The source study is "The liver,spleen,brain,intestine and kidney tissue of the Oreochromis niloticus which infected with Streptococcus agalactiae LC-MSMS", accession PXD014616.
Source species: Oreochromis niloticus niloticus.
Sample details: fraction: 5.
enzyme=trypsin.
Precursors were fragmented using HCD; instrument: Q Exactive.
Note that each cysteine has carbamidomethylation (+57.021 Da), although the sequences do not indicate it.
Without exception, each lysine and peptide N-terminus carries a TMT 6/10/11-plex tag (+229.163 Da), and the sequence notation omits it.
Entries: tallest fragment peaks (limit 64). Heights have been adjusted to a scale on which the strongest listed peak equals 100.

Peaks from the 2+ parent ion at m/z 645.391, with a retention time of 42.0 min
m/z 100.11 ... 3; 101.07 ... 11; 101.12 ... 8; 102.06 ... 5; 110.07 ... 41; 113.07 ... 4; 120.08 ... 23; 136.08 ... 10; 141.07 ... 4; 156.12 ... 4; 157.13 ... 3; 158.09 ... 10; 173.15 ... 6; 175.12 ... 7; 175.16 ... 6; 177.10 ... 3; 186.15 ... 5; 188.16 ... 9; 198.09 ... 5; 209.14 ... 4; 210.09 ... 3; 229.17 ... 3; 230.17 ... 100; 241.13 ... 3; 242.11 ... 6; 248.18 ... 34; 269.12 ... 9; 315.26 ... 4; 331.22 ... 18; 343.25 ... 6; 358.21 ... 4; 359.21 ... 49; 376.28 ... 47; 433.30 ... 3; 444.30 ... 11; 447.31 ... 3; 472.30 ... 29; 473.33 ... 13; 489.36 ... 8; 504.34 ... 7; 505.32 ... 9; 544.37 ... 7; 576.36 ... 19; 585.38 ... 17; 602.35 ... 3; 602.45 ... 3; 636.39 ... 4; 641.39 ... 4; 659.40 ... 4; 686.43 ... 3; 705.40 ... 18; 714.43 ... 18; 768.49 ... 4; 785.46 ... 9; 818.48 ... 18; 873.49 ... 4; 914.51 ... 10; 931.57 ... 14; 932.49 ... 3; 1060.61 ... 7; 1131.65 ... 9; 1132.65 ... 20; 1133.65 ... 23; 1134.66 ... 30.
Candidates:
#1 EIIEAEK | 90%
#2 ELLEAEK | 5%
Mass alone cannot separate the I and L versions.
Elemental formula: C52[13C]8H102N10[15N]2O18
Monoisotopic mass: 1288.7644 Da
Cleavages seen: 6 of 6
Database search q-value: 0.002
Neutral mass: 1288.767 Da
Fragment ions under the best match: Imm-E at 102.06, whole tag at 230.17, a1 at 331.22, b1 at 359.21, y1 at 376.28, a2 at 444.30, b2 at 472.30, y2 at 505.32, y3 at 576.36, b3 at 585.38, precursor-H2O^2 at 636.39, a4 at 686.43, y4 at 705.40, b4 at 714.43, b5 at 785.46, y5 at 818.48, b6 at 914.51, y6 at 931.57